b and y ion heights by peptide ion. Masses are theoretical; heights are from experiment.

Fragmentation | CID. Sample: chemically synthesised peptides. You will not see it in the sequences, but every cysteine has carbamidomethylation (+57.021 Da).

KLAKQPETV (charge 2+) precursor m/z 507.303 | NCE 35
1) [219.134:25] y2
2) [242.186:11] b2
3) [285.192:1] b5²⁺
4) [313.223:9] b3
5) [348.177:2] y3
6) [351.195:1] y6²⁺
7) [386.714:1] y7²⁺
8) [398.240:25] b7²⁺
9) [441.318:41] b4
10) [443.256:4] y8²⁺
11) [445.229:64] y4
12) [448.764:42] b8²⁺
13) [569.377:27] b5
14) [573.288:15] y5
15) [666.430:4] b6
16) [701.383:14] y6
17) [772.420:98] y7
18) [795.472:42] b7
19) [885.504:100] y8
20) [896.520:4] b8

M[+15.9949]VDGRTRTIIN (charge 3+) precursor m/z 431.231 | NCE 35
1) [133.061:9] y1
2) [246.145:3] y2
3) [247.111:7] b2
4) [288.134:1] b5²⁺
5) [338.658:1] b6²⁺
6) [359.216:1] y6²⁺
7) [359.229:1] y3
8) [362.138:4] b3
9) [437.267:1] y7²⁺
10) [460.277:1] y4
11) [465.778:22] y8²⁺
12) [467.232:2] b8²⁺
13) [523.291:88] y9²⁺
14) [523.774:51] b9²⁺
15) [572.825:42] y10²⁺
16) [575.261:1] b5
17) [580.316:100] b10²⁺
18) [616.378:1] y5
19) [676.308:1] b6
20) [717.425:1] y6
21) [1046.541:1] b9

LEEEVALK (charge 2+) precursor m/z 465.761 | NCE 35
1) [147.113:1] y1
2) [243.134:34] b2
3) [260.197:2] y2
4) [280.176:1] y5²⁺
5) [331.234:5] y3
6) [344.697:1] y6²⁺
7) [372.177:3] b3
8) [430.302:4] y4
9) [501.219:2] b4
10) [559.345:9] y5
11) [600.288:2] b5
12) [671.325:3] b6
13) [688.388:100] y6
14) [784.409:3] b7
15) [817.430:13] y7

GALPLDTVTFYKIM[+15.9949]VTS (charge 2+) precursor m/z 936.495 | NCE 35
1) [306.166:1] y3
2) [339.203:1] b4
3) [452.287:4] b5
4) [453.201:9] y4
5) [553.284:1] y9²⁺
6) [566.285:7] y5
7) [567.314:8] b6
8) [653.342:2] y11²⁺
9) [668.361:7] b7
10) [694.380:52] y6
11) [710.398:1] b13²⁺
12) [767.397:33] y13²⁺
13) [767.430:33] b8
14) [783.915:15] b14²⁺
15) [857.444:63] y7
16) [868.477:21] b9
17) [872.466:31] y15²⁺
18) [1004.512:40] y8
19) [1015.546:24] b10
20) [1105.560:100] y9
21) [1178.609:44] b11
22) [1204.628:18] y10
23) [1305.676:17] y11
24) [1306.704:21] b12
25) [1419.788:26] b13
26) [1420.703:31] y12
27) [1533.787:2] y13
28) [1566.824:16] b14
29) [1630.840:7] y14
30) [1665.892:4] b15

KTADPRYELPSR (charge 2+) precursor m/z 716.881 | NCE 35
1) [230.150:1] b2
2) [262.151:1] y2
3) [301.187:1] b3
4) [335.188:1] b6²⁺
5) [359.204:1] y3
6) [416.214:6] b4
7) [460.751:1] y7²⁺
8) [472.288:6] y4
9) [509.277:100] y8²⁺
10) [513.267:1] b5
11) [537.783:1] b9²⁺
12) [566.791:1] y9²⁺
13) [586.309:1] b10²⁺
14) [601.330:1] y5
15) [602.309:1] y10²⁺
16) [652.833:1] y11²⁺
17) [669.368:1] b6
18) [764.394:2] y6
19) [832.431:1] b7
20) [920.495:1] y7
21) [961.474:3] b8
22) [1017.548:12] y8
23) [1074.558:1] b9
24) [1132.575:1] y9
25) [1171.611:1] b10
26) [1203.612:1] y10
27) [1258.643:1] b11
28) [1304.659:1] y11

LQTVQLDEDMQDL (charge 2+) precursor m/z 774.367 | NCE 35
1) [242.150:4] b2
2) [247.129:9] y2
3) [343.198:7] b3
4) [375.187:16] y3
5) [442.266:25] b4
6) [506.228:11] y4
7) [570.325:28] b5
8) [621.255:34] y5
9) [683.409:100] b6
10) [750.297:32] y6
11) [798.436:35] b7
12) [865.324:93] y7
13) [927.478:46] b8
14) [978.408:45] y8
15) [1042.505:20] b9
16) [1106.467:58] y9
17) [1173.546:23] b10
18) [1205.535:8] y10
19) [1301.604:30] b11
20) [1306.583:1] y11
21) [1416.631:8] b12
22) [1434.642:1] y12

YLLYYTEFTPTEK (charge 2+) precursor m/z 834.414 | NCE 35
1) [276.155:2] y2
2) [277.155:25] b2
3) [361.690:1] y6²⁺
4) [377.203:4] y3
5) [390.239:26] b3
6) [426.211:1] y7²⁺
7) [474.256:94] y4
8) [553.302:18] b4
9) [558.266:5] y9²⁺
10) [575.304:56] y5
11) [639.798:1] y10²⁺
12) [696.340:8] y11²⁺
13) [716.365:21] b5
14) [722.372:38] y6
15) [752.882:2] y12²⁺
16) [817.413:7] b6
17) [851.415:36] y7
18) [946.456:15] b7
19) [952.462:83] y8
20) [1093.524:21] b8
21) [1115.526:100] y9
22) [1194.572:40] b9
23) [1278.589:65] y10
24) [1291.625:1] b10
25) [1391.673:32] y11
26) [1392.672:32] b11
27) [1504.757:2] y12
28) [1521.715:4] b12

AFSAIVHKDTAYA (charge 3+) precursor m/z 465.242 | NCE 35
1) [219.113:13] b2
2) [253.118:2] y2
3) [306.145:2] b3
4) [324.155:1] y3
5) [363.700:1] b7²⁺
6) [377.182:1] b4
7) [403.196:1] y7²⁺
8) [425.203:1] y4
9) [427.748:1] b8²⁺
10) [452.730:2] y8²⁺
11) [485.261:1] b9²⁺
12) [490.266:1] b5
13) [509.272:2] y9²⁺
14) [540.230:1] y5
15) [544.790:10] y10²⁺
16) [571.304:2] b11²⁺
17) [588.306:100] y11²⁺
18) [589.334:81] b6
19) [652.835:26] b12²⁺
20) [661.841:21] y12²⁺
21) [668.325:1] y6
22) [726.393:1] b7
23) [805.384:1] y7
24) [854.488:1] b8
25) [904.452:1] y8
26) [969.515:1] b9
27) [1088.573:1] y10

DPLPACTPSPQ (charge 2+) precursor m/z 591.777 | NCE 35
1) [213.087:1] b2
2) [244.129:62] y2
3) [326.171:18] b3
4) [331.161:4] y3
5) [423.224:3] b4
6) [428.214:33] y4
7) [494.261:26] b5
8) [529.262:81] y5
9) [654.292:78] b6
10) [689.292:30] y6
11) [755.339:34] b7
12) [760.329:2] y7
13) [852.392:2] b8
14) [857.382:39] y8
15) [939.424:100] b9
16) [970.466:1] y9
17) [1036.477:12] b10
18) [1067.519:1] y10

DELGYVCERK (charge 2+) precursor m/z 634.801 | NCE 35
1) [245.077:20] b2
2) [303.214:14] y2
3) [346.181:2] y5²⁺
4) [358.161:6] b3
5) [415.182:11] b4
6) [427.713:9] y6²⁺
7) [432.257:6] y3
8) [456.224:36] y7²⁺
9) [512.766:100] y8²⁺
10) [577.287:41] y9²⁺
11) [578.246:31] b5
12) [592.287:49] y4
13) [677.314:3] b6
14) [691.356:57] y5
15) [837.345:4] b7
16) [854.419:27] y6
17) [911.440:67] y7
18) [966.387:4] b8
19) [1024.524:12] y8
20) [1122.488:6] b9
21) [1153.567:1] y9

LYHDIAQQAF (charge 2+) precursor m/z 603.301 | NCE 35
1) [237.123:8] y2
2) [277.155:1] b2
3) [357.184:1] b6²⁺
4) [365.182:6] y3
5) [414.214:1] b3
6) [421.214:2] b7²⁺
7) [465.227:7] y8²⁺
8) [485.243:20] b8²⁺
9) [493.241:4] y4
10) [520.762:100] b9²⁺
11) [529.241:3] b4
12) [564.278:5] y5
13) [642.325:9] b5
14) [677.362:1] y6
15) [713.362:11] b6
16) [792.389:1] y7
17) [841.420:17] b7
18) [929.448:1] y8
19) [969.479:17] b8
20) [1040.516:7] b9
21) [1092.511:1] y9

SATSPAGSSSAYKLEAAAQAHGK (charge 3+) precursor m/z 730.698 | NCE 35
1) [206.619:1] y4²⁺
2) [260.124:1] b3
3) [306.167:1] y6²⁺
4) [341.193:1] y3
5) [347.156:2] b4
6) [377.204:1] y8²⁺
7) [412.230:1] y4
8) [441.725:1] y9²⁺
9) [444.209:1] b5
10) [498.267:1] y10²⁺
11) [515.246:1] b6
12) [540.289:1] y5
13) [562.315:1] y11²⁺
14) [572.267:1] b7
15) [598.283:1] b13²⁺
16) [611.326:3] y6
17) [643.846:1] y12²⁺
18) [654.825:1] b14²⁺
19) [659.299:1] b8
20) [682.363:3] y7
21) [719.346:8] b15²⁺
22) [746.332:1] b9
23) [753.400:4] y8
24) [766.397:3] y15²⁺
25) [809.913:2] y16²⁺
26) [825.902:1] b18²⁺
27) [833.364:1] b10
28) [838.424:11] y17²⁺
29) [873.942:6] y18²⁺
30) [882.443:2] y9
31) [904.401:1] b11
32) [922.469:100] y19²⁺
33) [925.450:1] b20²⁺
34) [965.984:21] y20²⁺
35) [993.979:3] b21²⁺
36) [995.527:5] y10
37) [1016.508:15] y21²⁺
38) [1022.490:1] b22²⁺
39) [1067.464:1] b12
40) [1123.622:1] y11
41) [1195.559:1] b13
42) [1286.685:1] y12
43) [1308.643:1] b14
44) [1437.686:1] b15
45) [1531.786:1] y15
46) [1579.760:1] b17

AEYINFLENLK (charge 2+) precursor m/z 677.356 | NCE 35
1) [201.087:6] b2
2) [260.197:11] y2
3) [364.150:36] b3
4) [374.240:22] y3
5) [382.221:1] y6²⁺
6) [439.243:1] y7²⁺
7) [477.234:19] b4
8) [503.282:40] y4
9) [577.316:60] y9²⁺
10) [591.277:12] b5
11) [616.366:42] y5
12) [641.838:4] y10²⁺
13) [738.346:19] b6
14) [763.435:35] y6
15) [851.430:17] b7
16) [877.478:100] y7
17) [980.472:14] b8
18) [990.562:33] y8
19) [1094.515:10] b9
20) [1153.625:31] y9
21) [1207.599:16] b10
22) [1282.668:1] y10